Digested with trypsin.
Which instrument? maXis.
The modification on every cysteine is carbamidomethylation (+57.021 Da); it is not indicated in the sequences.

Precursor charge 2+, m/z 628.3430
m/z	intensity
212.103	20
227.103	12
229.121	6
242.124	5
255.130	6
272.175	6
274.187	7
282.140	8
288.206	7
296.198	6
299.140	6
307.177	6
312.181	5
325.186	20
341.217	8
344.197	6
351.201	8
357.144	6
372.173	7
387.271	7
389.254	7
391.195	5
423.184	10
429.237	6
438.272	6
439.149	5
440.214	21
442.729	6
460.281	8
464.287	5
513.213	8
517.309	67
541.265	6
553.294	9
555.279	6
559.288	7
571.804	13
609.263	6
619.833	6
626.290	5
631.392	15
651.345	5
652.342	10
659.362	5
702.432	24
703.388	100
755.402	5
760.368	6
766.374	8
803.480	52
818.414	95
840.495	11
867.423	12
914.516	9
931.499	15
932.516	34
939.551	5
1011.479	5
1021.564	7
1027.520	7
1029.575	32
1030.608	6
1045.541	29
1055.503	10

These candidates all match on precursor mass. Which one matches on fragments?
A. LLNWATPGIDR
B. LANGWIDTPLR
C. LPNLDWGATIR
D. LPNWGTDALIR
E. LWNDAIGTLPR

LPNLDWGATIR (C). Matched b and y fragment ions: 2 for A, 2 for B, 13 for C, 5 for D and 2 for E.

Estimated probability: 99%
Labelled peaks: PN internal 212.10, y2 288.21, b3-H2O 307.18, b3 325.19, y3 389.25, b4 438.27, PNLD internal 440.21, y4 460.28, y5 517.31, b5 553.29, y10 2+ 571.80, parent-NH3 2+ 619.83, PNLDW internal 626.29, y6 703.39, y7 818.41, b8 867.42, y8 931.50, y9-H2O 1027.52, y9 1045.54